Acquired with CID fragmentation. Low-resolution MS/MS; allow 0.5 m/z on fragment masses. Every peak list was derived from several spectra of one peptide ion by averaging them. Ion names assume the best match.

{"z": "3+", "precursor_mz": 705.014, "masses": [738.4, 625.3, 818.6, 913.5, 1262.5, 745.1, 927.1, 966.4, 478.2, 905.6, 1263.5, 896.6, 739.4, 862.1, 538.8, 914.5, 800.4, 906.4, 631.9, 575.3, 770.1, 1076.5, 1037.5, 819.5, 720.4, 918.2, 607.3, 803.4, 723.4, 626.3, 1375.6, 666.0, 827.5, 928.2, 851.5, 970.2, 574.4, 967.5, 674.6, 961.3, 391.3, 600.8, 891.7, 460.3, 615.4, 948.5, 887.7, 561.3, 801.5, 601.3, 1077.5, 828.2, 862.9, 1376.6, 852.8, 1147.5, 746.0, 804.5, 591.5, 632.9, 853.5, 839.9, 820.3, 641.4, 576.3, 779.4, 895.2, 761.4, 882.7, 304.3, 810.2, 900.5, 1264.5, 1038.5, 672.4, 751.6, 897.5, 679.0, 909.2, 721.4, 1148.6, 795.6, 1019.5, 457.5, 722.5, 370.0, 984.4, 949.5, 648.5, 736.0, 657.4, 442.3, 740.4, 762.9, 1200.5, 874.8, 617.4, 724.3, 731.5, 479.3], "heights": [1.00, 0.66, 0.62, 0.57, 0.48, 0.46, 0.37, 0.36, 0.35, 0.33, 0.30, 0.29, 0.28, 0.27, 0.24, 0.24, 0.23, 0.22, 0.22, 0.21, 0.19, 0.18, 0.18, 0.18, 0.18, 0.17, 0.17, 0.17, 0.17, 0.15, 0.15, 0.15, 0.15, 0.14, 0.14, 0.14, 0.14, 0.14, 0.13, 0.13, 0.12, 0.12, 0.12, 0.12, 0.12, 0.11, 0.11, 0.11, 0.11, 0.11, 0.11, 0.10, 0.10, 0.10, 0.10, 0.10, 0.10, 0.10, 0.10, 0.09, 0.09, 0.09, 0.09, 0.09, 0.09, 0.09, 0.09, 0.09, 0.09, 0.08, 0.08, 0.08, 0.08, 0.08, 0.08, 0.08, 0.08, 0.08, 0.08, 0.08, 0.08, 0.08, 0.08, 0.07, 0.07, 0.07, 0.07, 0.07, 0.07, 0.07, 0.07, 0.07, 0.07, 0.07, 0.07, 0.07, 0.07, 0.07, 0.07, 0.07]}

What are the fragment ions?
391.3 -> y3 +SER, 478.2 -> y4 +S, 625.3 -> y5 +M(+15.99), 738.4 -> y6 +I, 851.5 -> y7 +I, 966.4 -> y8 +D, 1037.5 -> y9 +A, 1200.5 -> y10 +Y, 600.8 -> y10 2+, 657.4 -> y11 2+ +L, 770.1 -> y13 2+ +PQ, 827.5 -> y14 2+ +D, 891.7 -> y15 2+ +Q, 927.1 -> y16 2+ +A, 460.3 -> b4, 575.3 -> b5 +D, 672.4 -> b6 +P, 800.4 -> b7 +Q, 913.5 -> b8 +L, 1076.5 -> b9 +Y, 538.8 -> b9 2+, 1147.5 -> b10 +A, 574.4 -> b10 2+, 1262.5 -> b11 +D, 631.9 -> b11 2+, 1375.6 -> b12 +I, 745.1 -> b13 2+ +I, 818.6 -> b14 2+ +M(+15.99), 862.1 -> b15 2+ +S, 905.6 -> b16 2+ +S, 970.2 -> b17 2+ +E, 607.3 -> y5-H2O, 948.5 -> y8-H2O, 1019.5 -> y9-H2O, 648.5 -> y11-H2O 2+, 442.3 -> b4-H2O, 736.0 -> b13-H2O 2+, 304.3 -> y2 or a3, 479.3 -> y4 iso1, 576.3 -> b5 iso1, 626.3 -> y5 iso1, 739.4 -> y6 iso1, 801.5 -> b7 iso1, 914.5 -> b8 iso1, 967.5 -> y8 iso1, 1038.5 -> y9 iso1, 1077.5 -> b9 iso1, 1148.6 -> b10 iso1, 1263.5 -> b11 iso1, 1376.6 -> b12 iso1

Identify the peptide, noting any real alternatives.
LFAQDPQLYADIIM(+15.99)SSER (0.99)

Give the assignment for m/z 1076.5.
The peak at m/z 1076.5 is assigned to b9, which represents the first 9 residues (LFAQDPQLY), charge 1+.